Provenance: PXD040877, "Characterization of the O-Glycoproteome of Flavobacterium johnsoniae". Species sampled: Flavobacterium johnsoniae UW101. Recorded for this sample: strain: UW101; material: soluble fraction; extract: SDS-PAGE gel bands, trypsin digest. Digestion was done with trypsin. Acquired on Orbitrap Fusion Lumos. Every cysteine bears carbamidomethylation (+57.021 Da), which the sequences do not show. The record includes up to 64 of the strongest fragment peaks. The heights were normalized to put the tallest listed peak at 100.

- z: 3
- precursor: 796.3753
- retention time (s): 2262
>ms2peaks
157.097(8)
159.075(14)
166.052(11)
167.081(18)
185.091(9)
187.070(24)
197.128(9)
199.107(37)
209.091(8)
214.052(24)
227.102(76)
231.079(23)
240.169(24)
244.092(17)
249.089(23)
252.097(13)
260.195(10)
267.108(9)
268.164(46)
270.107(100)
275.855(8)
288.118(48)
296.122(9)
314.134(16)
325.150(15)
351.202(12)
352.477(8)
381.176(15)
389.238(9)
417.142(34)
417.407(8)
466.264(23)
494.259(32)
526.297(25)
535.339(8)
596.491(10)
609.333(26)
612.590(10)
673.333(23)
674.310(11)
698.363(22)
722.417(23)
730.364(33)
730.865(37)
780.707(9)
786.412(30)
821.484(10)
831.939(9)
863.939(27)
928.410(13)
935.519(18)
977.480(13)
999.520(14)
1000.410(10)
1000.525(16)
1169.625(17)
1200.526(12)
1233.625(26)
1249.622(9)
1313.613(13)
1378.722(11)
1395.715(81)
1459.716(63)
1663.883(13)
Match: GETM(ox)PEPGLPESFNVLM(ox)HELK
Est. probability: 99%
Modified residues: oxidation on M4 and oxidation on M17; Chemical formula: C104H163N25O35S2; Calculated monoisotopic mass: 2386.1185 Da; Precursor error: -6.0 ppm; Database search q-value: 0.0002; Protein: DNA-directed RNA polymerase subunit beta (rpoB, A5FIJ3); Position in protein: 1240-1260; Neutral mass: 2386.104 Da
Fragment matches: 159.075 a2 | 187.070 b2 | 260.195 y2 | 268.164 PGL internal | 270.107 b3-H2O | 288.118 b3 | 296.122 PES-H2O internal | 314.134 PES internal | 381.176 PEPG internal | 389.238 y3 | 417.142 b4-H2O | 494.259 PEPGL internal | 526.297 y4 | 609.333 y5-CH4SO | 673.333 y5 | 674.310 PESFNV internal | 698.363 y12-CH4SO^2+ | 722.417 y6-CH4SO | 730.364 y12^2+ | 730.865 y12^2+ M+1 | 786.412 y6 | 821.484 y7-CH4SO | 831.939 y15-CH4SO^2+ | 863.939 y15^2+ | 928.410 b9 | 999.520 y8 | 1000.525 y8 M+1 | 1169.625 y10-CH4SO | 1233.625 y10 | 1395.715 y12-CH4SO | 1459.716 y12